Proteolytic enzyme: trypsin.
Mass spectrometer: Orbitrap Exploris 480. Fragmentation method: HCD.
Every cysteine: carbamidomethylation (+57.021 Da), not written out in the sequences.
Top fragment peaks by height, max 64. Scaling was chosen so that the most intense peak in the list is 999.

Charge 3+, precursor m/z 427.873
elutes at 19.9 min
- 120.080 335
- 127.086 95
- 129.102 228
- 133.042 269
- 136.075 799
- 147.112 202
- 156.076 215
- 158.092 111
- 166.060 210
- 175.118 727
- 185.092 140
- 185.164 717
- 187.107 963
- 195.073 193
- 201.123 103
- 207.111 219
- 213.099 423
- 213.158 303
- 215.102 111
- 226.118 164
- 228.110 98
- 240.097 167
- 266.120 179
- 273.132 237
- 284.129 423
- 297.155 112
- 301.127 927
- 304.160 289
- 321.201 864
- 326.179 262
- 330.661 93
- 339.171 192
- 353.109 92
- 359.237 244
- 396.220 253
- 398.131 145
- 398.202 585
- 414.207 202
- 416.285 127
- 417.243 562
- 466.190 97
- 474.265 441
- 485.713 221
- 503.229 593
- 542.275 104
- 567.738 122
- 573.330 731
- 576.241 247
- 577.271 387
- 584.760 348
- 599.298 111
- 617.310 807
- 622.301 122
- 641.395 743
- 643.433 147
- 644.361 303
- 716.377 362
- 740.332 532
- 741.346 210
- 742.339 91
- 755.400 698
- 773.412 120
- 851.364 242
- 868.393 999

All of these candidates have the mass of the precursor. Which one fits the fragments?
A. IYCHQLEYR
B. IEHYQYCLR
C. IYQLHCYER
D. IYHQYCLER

(D)

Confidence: 0.99
Assigned peaks: 133.042 (imm(C(cam))), 136.075 (imm(Y)), 158.092 (y1-NH3), 175.118 (y1), 304.160 (y2), 414.207 (b3), 417.243 (y3), 503.229 (y7++), 576.241 (y8-NH3++), 577.271 (y4), 584.760 (y8++), 740.332 (y5), 851.364 (y6-NH3), 868.393 (y6)